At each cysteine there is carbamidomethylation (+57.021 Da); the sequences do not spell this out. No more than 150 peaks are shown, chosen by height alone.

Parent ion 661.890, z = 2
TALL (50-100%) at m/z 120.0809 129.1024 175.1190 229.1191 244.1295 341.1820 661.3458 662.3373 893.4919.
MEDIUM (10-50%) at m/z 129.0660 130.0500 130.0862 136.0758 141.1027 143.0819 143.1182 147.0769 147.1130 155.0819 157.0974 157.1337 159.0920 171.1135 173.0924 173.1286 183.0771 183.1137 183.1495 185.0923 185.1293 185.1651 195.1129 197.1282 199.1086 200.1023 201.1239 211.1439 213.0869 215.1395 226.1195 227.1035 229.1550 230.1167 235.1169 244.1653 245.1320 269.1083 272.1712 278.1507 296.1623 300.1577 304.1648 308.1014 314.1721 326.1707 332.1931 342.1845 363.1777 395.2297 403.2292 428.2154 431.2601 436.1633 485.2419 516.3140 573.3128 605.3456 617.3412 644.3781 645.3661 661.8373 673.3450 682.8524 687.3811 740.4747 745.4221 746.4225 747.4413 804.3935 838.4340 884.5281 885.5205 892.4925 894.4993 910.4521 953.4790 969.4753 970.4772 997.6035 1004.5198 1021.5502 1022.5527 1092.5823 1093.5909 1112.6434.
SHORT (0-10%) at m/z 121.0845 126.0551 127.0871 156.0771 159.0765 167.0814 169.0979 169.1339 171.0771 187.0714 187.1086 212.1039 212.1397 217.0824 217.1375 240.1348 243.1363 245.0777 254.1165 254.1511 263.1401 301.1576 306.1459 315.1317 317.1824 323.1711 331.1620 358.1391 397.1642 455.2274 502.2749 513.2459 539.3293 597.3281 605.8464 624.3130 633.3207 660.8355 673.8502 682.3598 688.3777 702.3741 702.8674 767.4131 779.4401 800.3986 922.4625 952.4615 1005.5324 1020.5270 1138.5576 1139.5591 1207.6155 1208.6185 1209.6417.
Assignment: LPDLGSPVIVGQK
Assignment confidence: fairly high
Monoisotopic mass: 1321.7606 Da | Matched intensity: 11% | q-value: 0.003 | From protein: Acetyl-coenzyme-A carboxylase (ACC1, A0ABP0B0D5) | Protein positions: 789-801 | Precursor neutral mass: 1321.765 Da
Fragment annotation: y1-H2O = 129.1024; y1-NH3 = 130.0862; y1 = 147.1130; a2 = 183.1495; b2 = 211.1439; b3 = 326.1707; y3 = 332.1931; y4 = 431.2601; y12++ = 605.3456; y12++ iso1 = 605.8464; y7 = 740.4747; y9 = 884.5281; y10 = 997.6035

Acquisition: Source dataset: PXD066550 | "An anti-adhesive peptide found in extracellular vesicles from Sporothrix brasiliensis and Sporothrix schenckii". Derived from Sporothrix sp. Cleavage enzyme: trypsin. For these measurements the instrument was Orbitrap Exploris 480 and fragmentation was done by HCD.